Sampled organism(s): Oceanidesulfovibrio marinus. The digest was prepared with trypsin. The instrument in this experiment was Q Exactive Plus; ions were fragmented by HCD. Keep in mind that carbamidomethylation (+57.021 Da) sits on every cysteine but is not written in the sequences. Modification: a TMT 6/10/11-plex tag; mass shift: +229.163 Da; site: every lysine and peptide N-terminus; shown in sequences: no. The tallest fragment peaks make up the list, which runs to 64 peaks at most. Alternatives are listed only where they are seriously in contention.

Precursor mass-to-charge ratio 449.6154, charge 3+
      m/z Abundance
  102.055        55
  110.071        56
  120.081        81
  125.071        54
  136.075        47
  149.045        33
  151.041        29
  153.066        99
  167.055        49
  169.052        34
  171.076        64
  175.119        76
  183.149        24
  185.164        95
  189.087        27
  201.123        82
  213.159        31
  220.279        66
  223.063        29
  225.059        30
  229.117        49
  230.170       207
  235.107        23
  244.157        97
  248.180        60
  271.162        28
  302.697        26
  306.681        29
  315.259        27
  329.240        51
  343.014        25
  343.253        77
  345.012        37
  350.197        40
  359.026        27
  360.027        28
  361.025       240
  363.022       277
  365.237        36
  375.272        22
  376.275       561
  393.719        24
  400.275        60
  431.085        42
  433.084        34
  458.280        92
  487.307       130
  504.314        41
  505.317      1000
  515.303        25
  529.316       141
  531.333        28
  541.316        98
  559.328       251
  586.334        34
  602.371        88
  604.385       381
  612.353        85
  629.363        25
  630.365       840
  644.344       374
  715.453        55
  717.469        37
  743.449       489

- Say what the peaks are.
  376.275  y1
505.317  y2
604.385  y3
302.697  y3++
717.469  y4
329.240  b1
458.280  b2
559.328  b3
630.365  b4
743.449  b5
487.307  y2-H2O
244.157  y2-H2O++
541.316  b3-H2O
612.353  b4-H2O
531.333  a3
602.371  a4
715.453  a5
185.164  internal LV-CO
201.123  internal VE-CO
213.159  internal LV
229.117  internal VE
102.055  imm(E)
230.170  intact tag

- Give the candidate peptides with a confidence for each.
  * VETALVEK, 99%